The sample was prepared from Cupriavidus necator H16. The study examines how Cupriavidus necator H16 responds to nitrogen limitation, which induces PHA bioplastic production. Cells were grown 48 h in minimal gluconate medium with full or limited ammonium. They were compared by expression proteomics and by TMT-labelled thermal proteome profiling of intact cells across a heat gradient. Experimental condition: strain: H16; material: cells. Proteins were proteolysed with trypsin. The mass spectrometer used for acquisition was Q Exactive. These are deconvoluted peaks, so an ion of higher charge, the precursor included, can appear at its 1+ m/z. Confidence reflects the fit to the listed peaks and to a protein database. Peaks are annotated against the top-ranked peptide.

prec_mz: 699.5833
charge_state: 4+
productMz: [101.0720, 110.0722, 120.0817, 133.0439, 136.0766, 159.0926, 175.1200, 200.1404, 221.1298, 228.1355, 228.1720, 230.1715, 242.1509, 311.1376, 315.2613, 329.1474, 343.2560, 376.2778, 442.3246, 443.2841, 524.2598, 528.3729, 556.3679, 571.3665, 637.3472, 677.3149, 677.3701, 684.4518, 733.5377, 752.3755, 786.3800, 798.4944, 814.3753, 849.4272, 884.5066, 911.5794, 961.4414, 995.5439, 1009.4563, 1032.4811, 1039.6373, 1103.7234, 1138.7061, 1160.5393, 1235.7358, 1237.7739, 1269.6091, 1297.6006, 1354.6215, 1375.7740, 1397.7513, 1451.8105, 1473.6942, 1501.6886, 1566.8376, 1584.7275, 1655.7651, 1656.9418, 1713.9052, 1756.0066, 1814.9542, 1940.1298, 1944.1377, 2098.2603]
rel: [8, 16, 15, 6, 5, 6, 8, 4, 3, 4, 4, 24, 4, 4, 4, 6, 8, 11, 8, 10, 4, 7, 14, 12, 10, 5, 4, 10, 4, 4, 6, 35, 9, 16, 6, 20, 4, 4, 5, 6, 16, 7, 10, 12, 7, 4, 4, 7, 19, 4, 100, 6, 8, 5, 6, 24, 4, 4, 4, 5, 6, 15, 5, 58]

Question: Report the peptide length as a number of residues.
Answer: 21 residues in total.

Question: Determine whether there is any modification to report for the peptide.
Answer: Yes. On the peptide: a TMT 6/10/11-plex tag on the N-terminus, carbamidomethylation on C3 and carbamidomethylation on C15.

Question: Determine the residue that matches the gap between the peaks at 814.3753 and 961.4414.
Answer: That is a gap of 147.0661, so it matches phenylalanine (F) (residue mass 147.0684).

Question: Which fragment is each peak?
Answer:
- 101.0720: imm. Q
- 110.0722: imm. H
- 120.0817: imm. F
- 133.0439: imm. C(cam)
- 136.0766: imm. Y
- 159.0926: imm. W
- 175.1200: y1
- 230.1715: whole tag
- 524.2598: y3
- 637.3472: y4
- 677.3149: b4
- 752.3755: y5
- 786.3800: a5
- 814.3753: b5
- 849.4272: y6
- 961.4414: b6
- 1009.4563: y7
- 1032.4811: b7
- 1160.5393: b8
- 1269.6091: a9
- 1297.6006: b9
- 1354.6215: b10
- 1473.6942: a11
- 1501.6886: b11
- 1584.7275: b12-H2O
- 1655.7651: b13-H2O

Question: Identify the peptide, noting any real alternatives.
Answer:
1) [TMT6plex]-ATC[Carbamidomethyl]DHFAQHGFTAIC[Carbamidomethyl]PDLYWR, probability 99%

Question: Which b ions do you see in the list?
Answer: b4, b5, b6, b7, b8, b9, b10 and b11.

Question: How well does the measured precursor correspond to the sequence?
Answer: The computed m/z is 699.5810; the error is therefore +3.4 ppm.

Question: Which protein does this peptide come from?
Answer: Dienelactone hydrolase family protein (H16_A2215, Q0K9K9), residues 45 to 65.

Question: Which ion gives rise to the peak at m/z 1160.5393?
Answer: The ion b8 accounts for m/z 1160.5393: the first 8 residues (ATCDHFAQ), charge 1+.